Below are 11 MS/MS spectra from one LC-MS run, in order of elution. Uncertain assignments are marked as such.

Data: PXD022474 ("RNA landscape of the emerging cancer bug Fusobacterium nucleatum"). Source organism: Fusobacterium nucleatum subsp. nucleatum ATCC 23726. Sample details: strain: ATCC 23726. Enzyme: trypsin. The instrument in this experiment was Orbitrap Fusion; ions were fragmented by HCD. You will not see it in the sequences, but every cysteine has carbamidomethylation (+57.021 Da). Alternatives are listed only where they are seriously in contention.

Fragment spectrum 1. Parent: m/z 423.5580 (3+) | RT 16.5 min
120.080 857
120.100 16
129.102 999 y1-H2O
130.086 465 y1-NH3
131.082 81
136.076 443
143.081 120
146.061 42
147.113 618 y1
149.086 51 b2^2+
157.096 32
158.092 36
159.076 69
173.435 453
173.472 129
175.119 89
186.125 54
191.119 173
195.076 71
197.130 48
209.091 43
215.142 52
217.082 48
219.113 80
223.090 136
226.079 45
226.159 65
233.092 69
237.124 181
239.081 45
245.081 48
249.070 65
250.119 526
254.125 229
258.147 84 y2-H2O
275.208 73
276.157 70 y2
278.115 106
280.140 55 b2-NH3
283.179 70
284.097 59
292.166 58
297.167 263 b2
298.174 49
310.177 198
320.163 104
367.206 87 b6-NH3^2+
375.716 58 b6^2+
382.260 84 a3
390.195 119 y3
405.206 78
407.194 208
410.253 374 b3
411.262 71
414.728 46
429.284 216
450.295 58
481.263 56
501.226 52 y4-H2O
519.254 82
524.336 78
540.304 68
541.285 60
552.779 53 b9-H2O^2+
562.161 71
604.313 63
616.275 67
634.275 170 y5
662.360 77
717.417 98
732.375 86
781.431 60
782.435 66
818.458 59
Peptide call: (+26)-NRLPKDENEK
Chance of being right: 65%
Observed mass: 1267.652 Da

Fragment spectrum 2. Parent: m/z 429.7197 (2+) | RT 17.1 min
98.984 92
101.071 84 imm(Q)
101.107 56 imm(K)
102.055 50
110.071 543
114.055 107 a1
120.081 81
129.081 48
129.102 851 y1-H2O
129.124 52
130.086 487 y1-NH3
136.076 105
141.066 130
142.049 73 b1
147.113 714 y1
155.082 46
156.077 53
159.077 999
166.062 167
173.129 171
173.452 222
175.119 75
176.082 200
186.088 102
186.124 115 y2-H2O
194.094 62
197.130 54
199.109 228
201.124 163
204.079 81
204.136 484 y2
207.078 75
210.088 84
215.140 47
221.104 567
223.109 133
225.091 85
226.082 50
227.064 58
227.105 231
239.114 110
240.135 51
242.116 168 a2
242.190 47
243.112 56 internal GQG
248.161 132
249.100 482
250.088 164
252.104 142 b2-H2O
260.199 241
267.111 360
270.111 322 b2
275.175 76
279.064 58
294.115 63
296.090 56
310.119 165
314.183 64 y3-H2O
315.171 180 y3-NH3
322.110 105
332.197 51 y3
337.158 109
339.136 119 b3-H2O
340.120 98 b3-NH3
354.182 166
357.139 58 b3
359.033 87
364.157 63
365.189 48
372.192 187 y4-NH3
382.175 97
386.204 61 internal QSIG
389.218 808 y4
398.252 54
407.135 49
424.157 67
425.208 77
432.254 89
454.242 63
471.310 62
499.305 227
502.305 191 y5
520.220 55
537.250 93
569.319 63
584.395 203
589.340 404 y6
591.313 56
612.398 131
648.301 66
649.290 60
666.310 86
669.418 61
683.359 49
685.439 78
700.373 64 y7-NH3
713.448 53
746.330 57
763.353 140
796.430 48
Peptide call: (+26)-DQSIGQGK
Chance of being right: 90%
Explained intensity: 38%
Observed mass: 857.425 Da

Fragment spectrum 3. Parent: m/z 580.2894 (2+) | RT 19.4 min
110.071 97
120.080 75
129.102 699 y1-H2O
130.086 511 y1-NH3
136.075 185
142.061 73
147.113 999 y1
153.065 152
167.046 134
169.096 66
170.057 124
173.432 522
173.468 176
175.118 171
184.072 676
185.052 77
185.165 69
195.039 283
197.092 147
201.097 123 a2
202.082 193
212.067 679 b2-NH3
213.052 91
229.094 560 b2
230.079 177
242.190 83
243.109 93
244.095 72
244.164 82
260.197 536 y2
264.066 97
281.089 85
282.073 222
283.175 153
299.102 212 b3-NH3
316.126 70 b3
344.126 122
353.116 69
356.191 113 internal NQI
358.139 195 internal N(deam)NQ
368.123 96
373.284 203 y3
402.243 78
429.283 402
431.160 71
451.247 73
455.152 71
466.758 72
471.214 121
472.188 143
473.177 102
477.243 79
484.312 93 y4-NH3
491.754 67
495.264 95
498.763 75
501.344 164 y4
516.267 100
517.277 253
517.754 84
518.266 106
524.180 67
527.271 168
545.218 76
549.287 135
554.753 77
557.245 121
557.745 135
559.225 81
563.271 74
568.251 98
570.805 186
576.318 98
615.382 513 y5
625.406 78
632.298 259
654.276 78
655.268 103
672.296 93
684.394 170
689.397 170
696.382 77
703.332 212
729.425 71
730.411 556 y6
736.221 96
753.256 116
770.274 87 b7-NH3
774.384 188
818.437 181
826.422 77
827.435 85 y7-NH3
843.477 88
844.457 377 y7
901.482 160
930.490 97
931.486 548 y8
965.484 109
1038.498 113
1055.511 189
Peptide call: NNSNN(deam)NQIIK
Chance of being right: 70%
Runners-up: NNSN(deam)NNQIIK (confidence 20%); NNSNNN(deam)QIIK (confidence 5%)
Too few site-determining ions to place the modification firmly.
Observed mass: 1158.564 Da

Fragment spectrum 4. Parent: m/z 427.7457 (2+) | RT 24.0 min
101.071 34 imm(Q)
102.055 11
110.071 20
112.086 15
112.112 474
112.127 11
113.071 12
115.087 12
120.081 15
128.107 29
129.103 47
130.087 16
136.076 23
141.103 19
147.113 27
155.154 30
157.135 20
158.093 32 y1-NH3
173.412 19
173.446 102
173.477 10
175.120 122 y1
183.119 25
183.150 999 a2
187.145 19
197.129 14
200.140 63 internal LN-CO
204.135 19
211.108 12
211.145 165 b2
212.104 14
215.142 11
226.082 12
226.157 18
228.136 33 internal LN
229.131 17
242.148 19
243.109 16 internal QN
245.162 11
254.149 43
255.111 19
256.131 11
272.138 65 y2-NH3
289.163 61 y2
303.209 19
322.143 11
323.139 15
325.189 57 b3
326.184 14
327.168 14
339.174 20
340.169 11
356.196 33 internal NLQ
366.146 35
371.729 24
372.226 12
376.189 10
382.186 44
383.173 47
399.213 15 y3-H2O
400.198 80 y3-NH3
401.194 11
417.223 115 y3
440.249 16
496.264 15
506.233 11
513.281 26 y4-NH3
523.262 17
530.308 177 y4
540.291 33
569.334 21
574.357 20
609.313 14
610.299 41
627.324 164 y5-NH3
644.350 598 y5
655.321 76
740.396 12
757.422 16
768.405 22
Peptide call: (+26)-ALNLQNR
Chance of being right: 85%
Explained intensity: 62%
Observed mass: 853.477 Da

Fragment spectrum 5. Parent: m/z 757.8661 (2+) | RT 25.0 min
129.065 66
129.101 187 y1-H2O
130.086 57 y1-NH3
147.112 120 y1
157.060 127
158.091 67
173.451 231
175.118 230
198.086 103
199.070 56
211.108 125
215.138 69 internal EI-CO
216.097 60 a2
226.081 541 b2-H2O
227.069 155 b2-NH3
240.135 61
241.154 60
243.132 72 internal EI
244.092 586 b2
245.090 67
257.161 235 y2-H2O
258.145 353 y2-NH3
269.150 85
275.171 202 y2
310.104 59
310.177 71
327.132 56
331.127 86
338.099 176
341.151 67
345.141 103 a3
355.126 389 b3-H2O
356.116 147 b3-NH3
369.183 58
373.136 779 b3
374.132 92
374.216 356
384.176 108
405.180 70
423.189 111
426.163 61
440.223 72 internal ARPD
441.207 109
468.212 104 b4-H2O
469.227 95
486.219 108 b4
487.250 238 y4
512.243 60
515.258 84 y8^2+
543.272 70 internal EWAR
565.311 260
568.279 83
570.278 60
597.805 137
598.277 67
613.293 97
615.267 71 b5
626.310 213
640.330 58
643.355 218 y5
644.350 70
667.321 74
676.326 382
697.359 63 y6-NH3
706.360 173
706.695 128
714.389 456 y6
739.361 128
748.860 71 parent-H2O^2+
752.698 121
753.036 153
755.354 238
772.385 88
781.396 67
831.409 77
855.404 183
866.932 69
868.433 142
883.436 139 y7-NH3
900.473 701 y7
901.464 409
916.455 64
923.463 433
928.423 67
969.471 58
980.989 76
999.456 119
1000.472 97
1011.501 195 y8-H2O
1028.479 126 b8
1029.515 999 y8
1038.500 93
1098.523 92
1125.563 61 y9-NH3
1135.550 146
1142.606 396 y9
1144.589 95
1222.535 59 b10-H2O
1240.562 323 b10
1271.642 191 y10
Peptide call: (ac)-SNEIEWARPDQK
Chance of being right: 80%
Observed mass: 1513.718 Da

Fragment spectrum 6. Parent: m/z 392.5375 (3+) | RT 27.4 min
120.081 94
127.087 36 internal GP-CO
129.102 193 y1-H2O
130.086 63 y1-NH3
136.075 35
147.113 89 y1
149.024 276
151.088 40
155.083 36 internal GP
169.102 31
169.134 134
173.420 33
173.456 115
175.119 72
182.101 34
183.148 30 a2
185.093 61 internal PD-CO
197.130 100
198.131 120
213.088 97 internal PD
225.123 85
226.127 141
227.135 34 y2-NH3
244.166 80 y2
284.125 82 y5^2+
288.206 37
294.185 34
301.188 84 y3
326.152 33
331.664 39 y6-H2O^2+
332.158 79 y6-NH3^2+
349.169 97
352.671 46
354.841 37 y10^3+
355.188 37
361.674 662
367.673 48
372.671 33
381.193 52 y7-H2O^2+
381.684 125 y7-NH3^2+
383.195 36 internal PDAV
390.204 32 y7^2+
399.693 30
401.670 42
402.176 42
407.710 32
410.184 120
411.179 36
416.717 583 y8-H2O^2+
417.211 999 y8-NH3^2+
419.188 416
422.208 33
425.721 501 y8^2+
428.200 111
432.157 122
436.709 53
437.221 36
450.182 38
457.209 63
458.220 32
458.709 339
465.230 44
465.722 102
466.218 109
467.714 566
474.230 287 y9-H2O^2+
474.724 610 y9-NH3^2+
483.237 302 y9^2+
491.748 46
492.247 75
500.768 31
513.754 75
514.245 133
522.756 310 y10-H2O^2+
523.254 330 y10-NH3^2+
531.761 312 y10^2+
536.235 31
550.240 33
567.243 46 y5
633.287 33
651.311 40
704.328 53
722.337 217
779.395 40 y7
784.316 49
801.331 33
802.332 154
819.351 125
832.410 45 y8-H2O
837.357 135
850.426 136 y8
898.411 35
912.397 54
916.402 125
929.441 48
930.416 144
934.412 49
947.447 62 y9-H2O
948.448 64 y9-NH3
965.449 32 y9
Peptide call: LPDAVIVEGPK plus a calcium ion in place of two protons (+37.947 Da), site not determined
Chance of being right: 90%
Observed mass: 1174.591 Da

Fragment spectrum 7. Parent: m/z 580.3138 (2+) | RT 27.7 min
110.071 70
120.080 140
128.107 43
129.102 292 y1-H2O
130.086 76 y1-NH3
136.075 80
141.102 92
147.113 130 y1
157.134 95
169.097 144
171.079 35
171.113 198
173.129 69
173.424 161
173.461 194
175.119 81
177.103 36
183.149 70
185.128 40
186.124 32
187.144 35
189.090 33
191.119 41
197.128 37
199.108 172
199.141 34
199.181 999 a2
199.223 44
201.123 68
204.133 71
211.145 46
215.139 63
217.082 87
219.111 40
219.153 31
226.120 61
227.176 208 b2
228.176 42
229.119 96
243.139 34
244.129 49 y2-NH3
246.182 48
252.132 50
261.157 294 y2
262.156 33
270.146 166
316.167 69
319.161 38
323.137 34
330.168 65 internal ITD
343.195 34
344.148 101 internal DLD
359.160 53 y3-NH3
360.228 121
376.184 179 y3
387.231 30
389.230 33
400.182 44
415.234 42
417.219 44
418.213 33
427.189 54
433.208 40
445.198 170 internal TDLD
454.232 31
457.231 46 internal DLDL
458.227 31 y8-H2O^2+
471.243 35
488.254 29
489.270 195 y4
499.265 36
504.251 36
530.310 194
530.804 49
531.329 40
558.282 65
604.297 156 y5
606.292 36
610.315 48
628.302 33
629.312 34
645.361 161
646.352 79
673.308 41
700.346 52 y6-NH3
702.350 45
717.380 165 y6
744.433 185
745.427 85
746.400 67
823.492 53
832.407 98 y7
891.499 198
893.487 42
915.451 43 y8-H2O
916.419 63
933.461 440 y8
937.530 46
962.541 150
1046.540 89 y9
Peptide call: IITDLDLN(deam)NK
Chance of being right: 50%
Runners-up: LITDLDLN(deam)NK (confidence 50%)
Mass alone cannot separate the I and L versions.
Observed mass: 1158.613 Da

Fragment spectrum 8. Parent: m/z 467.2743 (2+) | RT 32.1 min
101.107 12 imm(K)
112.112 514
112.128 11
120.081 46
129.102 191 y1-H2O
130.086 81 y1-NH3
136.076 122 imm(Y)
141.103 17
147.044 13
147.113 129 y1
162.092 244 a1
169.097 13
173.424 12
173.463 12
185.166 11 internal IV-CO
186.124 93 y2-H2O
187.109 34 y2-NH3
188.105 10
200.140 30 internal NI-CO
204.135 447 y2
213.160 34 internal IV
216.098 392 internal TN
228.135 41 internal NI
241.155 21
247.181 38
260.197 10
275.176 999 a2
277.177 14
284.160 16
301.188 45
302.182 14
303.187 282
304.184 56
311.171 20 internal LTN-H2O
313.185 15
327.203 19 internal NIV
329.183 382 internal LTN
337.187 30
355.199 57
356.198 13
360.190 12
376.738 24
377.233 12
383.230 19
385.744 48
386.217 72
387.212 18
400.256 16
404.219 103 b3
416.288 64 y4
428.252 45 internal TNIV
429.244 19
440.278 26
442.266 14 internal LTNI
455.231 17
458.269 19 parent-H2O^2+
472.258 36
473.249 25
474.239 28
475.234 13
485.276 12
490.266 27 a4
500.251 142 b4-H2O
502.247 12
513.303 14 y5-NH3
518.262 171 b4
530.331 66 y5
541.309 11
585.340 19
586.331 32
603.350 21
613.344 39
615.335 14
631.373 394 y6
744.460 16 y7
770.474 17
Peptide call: (+26)-YLTNIVGK
Chance of being right: 90%
Explained intensity: 71%
Observed mass: 932.534 Da

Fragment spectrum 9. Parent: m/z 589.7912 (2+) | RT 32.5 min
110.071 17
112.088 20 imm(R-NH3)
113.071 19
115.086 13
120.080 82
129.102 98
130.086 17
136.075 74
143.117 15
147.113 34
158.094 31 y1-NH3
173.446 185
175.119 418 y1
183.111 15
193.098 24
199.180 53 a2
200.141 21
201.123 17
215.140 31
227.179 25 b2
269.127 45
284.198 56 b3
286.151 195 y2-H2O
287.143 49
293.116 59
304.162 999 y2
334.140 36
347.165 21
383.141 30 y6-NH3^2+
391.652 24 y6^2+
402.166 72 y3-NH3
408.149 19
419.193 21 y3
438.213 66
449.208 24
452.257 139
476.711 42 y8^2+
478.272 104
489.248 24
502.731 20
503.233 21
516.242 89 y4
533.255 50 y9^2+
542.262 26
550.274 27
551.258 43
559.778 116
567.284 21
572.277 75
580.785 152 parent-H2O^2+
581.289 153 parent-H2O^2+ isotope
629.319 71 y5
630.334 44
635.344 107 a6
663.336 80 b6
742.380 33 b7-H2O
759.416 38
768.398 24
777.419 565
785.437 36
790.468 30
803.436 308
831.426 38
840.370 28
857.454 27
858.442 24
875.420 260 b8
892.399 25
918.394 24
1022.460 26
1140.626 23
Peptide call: LLGLDLPDER plus a calcium ion in place of two protons (+37.947 Da), site not determined
Chance of being right: 90%
Observed mass: 1177.568 Da

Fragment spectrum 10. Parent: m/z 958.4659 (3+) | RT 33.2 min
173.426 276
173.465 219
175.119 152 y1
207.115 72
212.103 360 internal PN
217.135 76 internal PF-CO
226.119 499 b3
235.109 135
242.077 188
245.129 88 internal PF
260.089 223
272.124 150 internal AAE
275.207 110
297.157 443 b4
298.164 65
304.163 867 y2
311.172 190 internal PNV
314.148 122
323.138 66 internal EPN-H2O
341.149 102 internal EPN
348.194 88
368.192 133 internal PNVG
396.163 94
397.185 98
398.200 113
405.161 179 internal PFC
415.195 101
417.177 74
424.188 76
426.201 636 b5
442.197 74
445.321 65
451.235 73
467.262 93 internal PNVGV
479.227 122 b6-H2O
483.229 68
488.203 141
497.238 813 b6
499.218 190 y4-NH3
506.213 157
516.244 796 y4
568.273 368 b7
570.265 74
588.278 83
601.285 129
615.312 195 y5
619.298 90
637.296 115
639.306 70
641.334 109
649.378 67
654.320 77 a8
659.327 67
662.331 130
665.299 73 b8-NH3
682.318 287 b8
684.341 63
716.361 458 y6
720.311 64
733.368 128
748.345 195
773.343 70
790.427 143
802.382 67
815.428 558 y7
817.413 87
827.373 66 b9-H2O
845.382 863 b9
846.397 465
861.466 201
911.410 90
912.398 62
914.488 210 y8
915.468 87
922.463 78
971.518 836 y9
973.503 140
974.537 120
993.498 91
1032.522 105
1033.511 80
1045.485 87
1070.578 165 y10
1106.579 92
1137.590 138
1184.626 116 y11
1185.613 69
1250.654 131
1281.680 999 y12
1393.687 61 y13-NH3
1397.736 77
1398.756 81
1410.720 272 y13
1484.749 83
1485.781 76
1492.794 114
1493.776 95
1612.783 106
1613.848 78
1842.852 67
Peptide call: (+26)-AGAAEAANYPFCTIEPNVGVVTVPDER
Chance of being right: 90%
Explained intensity: 62%
Observed mass: 2872.376 Da

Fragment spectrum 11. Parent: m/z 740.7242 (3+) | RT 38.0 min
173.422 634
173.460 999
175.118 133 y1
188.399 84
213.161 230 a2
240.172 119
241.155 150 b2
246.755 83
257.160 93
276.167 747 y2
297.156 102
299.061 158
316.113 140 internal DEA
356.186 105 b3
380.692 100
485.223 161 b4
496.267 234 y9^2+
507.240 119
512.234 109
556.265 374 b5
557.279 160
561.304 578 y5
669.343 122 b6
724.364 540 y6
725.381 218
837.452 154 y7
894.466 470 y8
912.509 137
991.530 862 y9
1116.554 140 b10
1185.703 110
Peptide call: (+26)-TLDEALKDFGIPGIYGIDTR
Chance of being right: 90%
Explained intensity: 61%
Observed mass: 2219.151 Da